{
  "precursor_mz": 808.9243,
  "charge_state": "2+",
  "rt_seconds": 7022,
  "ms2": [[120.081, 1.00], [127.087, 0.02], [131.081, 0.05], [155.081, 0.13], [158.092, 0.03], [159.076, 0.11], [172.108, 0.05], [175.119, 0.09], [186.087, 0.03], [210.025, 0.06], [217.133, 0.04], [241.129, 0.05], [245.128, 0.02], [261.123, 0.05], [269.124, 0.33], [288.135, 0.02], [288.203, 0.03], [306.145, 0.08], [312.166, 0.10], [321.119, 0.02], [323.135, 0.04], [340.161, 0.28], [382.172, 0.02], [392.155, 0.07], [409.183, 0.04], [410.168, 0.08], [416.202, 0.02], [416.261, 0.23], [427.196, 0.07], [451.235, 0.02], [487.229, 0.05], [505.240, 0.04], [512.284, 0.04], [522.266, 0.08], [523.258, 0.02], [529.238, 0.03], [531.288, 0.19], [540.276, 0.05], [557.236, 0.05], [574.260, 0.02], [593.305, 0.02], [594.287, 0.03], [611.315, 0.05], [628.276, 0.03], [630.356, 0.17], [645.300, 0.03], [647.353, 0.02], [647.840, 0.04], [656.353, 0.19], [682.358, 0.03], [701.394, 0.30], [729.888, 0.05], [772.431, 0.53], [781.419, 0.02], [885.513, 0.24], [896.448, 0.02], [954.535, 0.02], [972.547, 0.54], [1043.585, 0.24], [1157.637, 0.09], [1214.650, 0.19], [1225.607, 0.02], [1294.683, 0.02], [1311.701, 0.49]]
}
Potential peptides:
* SAFPGNASLAAVDQLR	high
Modifications: none
Formula: C70H113N21O23
Explained intensity: 85%
Bond coverage: 14 of 15
Source protein: Uncharacterized protein (LtaPh_2719700, A0A640KKQ5)
Location: 218-233
Organism: Leishmania tarentolae
Observed mass: 1615.834 Da
Peak assignments:
ion	m/z
immonium F	120.081
int PG-CO	127.087
a2	131.081
int PG	155.081
y1-NH3	158.092
b2	159.076
y1	175.119
int NA	186.087
int FP-CO	217.133
int FP	245.128
int PGN	269.124
b3-H2O	288.135
y2	288.203
b3	306.145
int PGNA	340.161
y3	416.261
int PGNAS	427.196
y4	531.288
int PGNASL	540.276
b6-NH3	557.236
b6	574.260
b7-NH3	628.276
y5	630.356
b7	645.300
y13-H2O++	647.353
y13-NH3++	647.840
y13++	656.353
y6	701.394
y14++	729.888
y7	772.431
y8	885.513
y9-H2O	954.535
y9	972.547
y10	1043.585
y11	1157.637
y12	1214.650
y13-NH3	1294.683
y13	1311.701

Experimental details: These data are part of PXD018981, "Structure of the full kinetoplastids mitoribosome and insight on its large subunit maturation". The study's record names Leishmania tarentolae and Trypanosoma cruzi cruzi. Digestion of the proteins employed trypsin. The instrument was Q Exactive.